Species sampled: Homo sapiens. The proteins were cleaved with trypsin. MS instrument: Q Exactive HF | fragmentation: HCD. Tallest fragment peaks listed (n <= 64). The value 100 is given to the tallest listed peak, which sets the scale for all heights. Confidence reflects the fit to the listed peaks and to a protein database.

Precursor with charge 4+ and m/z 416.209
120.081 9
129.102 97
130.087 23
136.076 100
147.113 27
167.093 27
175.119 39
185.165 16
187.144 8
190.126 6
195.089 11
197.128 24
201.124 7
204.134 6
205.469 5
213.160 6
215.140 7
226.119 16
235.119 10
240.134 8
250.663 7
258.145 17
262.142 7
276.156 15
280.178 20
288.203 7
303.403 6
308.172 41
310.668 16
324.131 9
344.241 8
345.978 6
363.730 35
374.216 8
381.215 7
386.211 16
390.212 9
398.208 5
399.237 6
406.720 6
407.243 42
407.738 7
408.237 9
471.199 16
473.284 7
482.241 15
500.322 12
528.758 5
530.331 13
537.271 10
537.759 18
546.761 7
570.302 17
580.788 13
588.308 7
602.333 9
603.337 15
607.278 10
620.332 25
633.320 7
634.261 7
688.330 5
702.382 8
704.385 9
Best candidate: [Carbamidomethyl]-HLVYESDKNKDEK
Probability: 70%
Also possible: H[Carbamidomethyl]LVYESDKNKDEK, probability 20%
Source protein: Reticulocalbin-1 (RCN1, Q15293)
Protein positions: 287-299
Species: Homo sapiens
Neutral mass: 1660.807 Da
Annotated peaks (top candidate):
- 129.10: y1-H2O
- 130.09: y1-NH3
- 136.08: Imm-Y
- 147.11: y1
- 167.09: a1
- 195.09: b1
- 258.15: y2-H2O
- 276.16: y2
- 280.18: a2
- 308.17: b2
- 381.22: y6 2+
- 407.24: b3
- 482.24: y8 2+
- 537.76: y9-H2O 2+
- 546.76: y9 2+
- 570.30: b4
- 633.32: y5